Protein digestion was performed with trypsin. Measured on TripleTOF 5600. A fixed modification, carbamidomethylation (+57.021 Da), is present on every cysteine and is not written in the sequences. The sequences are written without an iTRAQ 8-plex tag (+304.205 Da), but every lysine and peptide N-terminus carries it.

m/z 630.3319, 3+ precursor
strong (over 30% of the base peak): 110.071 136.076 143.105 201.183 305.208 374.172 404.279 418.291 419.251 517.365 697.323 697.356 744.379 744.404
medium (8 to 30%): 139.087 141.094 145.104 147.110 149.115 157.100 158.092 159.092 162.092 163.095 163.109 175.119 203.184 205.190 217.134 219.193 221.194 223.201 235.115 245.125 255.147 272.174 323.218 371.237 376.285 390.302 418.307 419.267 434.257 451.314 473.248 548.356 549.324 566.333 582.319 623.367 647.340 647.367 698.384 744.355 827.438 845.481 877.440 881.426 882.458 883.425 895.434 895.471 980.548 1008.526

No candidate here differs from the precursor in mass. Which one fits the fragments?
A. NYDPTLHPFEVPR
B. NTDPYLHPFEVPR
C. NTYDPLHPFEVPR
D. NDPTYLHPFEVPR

A. Matches among the b and y ions: 10 for A, 8 for B, 8 for C and 8 for D.

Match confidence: very strong, 99%
Assigned peaks: 175.119 y1+, 272.174 y2+, 371.237 y3+, 647.340 y5+, 744.404 y6+, 419.251 b1+, 582.319 b2+, 697.356 b3+, 895.434 b5+, 1008.526 b6+, 158.092 y1-NH3+, 255.147 y2-NH3+, 877.440 b5-H2O+, 374.172 int(PFE), 110.071 imm(H), 136.076 imm(Y)